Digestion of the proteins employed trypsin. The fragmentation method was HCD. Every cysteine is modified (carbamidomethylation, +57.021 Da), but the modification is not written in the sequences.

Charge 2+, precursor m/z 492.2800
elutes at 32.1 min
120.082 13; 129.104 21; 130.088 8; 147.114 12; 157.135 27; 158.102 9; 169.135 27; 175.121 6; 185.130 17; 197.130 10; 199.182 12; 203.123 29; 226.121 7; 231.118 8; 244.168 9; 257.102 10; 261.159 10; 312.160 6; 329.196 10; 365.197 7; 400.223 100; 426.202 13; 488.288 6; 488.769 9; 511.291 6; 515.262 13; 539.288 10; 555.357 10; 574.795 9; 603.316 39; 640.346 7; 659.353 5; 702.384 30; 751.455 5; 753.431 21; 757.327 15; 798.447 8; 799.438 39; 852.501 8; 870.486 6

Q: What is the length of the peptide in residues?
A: A total of 9 residues.

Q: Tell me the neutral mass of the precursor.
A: A neutral mass of 982.545 Da follows from (m/z − 1.00728) × 2.

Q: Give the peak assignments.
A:
147.114,y1
261.159,y2
488.288,y4
603.316,y5
702.384,y6
799.438,y7
400.223,y7²⁺
185.130,b2
129.104,y1-H2O
130.088,y1-NH3
157.135,a2
169.135,int. PV-CO
197.130,int. PV
312.160,int. PVD
426.202,int. PVDN
539.288,int. PVDNI

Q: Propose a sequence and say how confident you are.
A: LAPVDNINK
Reliability: firm
Could also be: none

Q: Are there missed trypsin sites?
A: Missed sites: 0.